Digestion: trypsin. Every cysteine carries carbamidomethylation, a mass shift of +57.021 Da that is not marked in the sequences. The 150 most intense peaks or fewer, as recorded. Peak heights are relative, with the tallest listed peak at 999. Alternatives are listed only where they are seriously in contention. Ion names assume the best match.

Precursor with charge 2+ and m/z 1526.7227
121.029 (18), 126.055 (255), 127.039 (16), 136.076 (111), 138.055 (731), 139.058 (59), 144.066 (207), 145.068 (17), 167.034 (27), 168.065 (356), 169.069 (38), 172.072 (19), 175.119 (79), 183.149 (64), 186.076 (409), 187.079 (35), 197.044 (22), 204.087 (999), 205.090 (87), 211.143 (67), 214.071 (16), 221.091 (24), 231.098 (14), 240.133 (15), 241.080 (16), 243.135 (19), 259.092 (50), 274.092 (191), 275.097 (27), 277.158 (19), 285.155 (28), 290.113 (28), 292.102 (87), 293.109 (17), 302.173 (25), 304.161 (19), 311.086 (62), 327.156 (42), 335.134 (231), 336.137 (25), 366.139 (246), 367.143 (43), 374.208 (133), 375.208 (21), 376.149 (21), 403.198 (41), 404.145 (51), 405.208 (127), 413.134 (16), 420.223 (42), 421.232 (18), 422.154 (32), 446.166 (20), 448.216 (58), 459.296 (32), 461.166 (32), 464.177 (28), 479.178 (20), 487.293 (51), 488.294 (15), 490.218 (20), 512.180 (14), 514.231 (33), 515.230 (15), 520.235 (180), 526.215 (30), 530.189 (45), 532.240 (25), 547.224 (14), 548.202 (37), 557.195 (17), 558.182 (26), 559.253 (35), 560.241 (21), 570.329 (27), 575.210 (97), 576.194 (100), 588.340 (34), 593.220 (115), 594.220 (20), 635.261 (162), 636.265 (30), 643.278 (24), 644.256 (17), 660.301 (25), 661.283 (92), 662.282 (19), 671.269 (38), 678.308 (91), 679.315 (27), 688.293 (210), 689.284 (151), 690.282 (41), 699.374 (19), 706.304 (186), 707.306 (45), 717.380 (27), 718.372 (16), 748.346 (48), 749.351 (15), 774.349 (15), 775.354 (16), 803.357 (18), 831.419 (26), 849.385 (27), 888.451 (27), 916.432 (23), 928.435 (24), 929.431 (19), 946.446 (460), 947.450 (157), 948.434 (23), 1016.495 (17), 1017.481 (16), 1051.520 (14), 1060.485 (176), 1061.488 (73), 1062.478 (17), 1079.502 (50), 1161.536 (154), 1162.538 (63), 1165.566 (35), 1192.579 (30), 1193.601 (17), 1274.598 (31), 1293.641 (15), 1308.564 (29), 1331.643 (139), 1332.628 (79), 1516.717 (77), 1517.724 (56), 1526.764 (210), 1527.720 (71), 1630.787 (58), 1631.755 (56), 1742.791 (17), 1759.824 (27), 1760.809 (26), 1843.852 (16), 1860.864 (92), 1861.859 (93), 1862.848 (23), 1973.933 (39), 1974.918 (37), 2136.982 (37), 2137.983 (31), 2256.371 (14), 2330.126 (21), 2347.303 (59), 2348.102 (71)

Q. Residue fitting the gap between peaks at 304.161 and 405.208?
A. That is a gap of 101.047, so it matches threonine (T) (residue mass 101.048).

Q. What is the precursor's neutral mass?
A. The neutral mass is 3051.431 Da, from (m/z − 1.00728) × 2.

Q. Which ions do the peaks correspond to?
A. 175.12 = y1 +R | 304.16 = y2 +E | 405.21 = y3 +T | 520.24 = y4 +D | 635.26 = y5 +D | 748.35 = y6 +L | 849.39 = y7 +T | 946.45 = y8 +P | 1060.49 = y9 +N | 1161.54 = y10 +T | 1331.64 = y12 +GL | 1516.72 = y14 +GQ | 1759.82 = y16 +EN | 1860.86 = y17 +T | 1973.93 = y18 +I | 2136.98 = y19 +Y | 259.09 = b2 +EE | 422.15 = b3 +Y | 479.18 = b4 +G | 593.22 = b5 +N | 706.30 = b6 +I | 803.36 = b7 +P | 916.43 = b8 +I | 1079.50 = b9 +Y | 1192.58 = b10 +I | 1293.64 = b11 +T | 928.44 = y8-H2O | 1742.79 = y16-NH3 | 2330.13 = y21-NH3 | 1165.57 = y21-NH3++ | 241.08 = b2-H2O | 404.15 = b3-H2O | 461.17 = b4-H2O | 575.21 = b5-H2O | 576.19 = b5-NH3 | 688.29 = b6-H2O | 689.28 = b6-NH3 | 1062.48 = b9-NH3 | 231.10 = a2 | 678.31 = a6 | 888.45 = a8 | 285.16 = internal-GNI | 335.13 = internal-YGN | 374.21 = internal-PIY | 448.22 = internal-YGNI | 464.18 = internal-EYGN | 487.29 = internal-IPIY | 588.34 = internal-PIYIT | 717.38 = internal-PIYITE | 136.08 = immonium Y | 336.14 = internal-YGN M+1 | 375.21 = internal-PIY M+1 | 488.29 = internal-IPIY M+1 | 594.22 = b5 M+1 | 636.27 = y5 M+1 | 679.32 = a6 M+1 | 690.28 = b6-NH3 M+1 | 707.31 = b6 M+1 | 749.35 = y6 M+1 | 929.43 = y8-H2O M+1 | 947.45 = y8 M+1 | 1061.49 = y9 M+1 | 1162.54 = y10 M+1 | 1517.72 = y14 M+1 | 1861.86 = y17 M+1 | 1862.85 = y17 M+2 | 2137.98 = y19 M+1

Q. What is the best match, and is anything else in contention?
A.
1. EEYGNIPIYITENGQGLTNPTLDDTER [99%]

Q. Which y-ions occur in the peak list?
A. y1, y2, y3, y4, y5, y6, y7, y8, y9, y10, y12, y14, y16, y17, y18 and y19.

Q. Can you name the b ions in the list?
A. b2, b3, b4, b5, b6, b7, b8, b9, b10 and b11.

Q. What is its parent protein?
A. Lactase/phlorizin hydrolase (Lct, F8VPT3), residues 1266 to 1292.

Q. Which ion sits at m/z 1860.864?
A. m/z 1860.864 is due to y17, that is, the last 17 residues (TENGQGLTNPTLDDTER), charge 1+.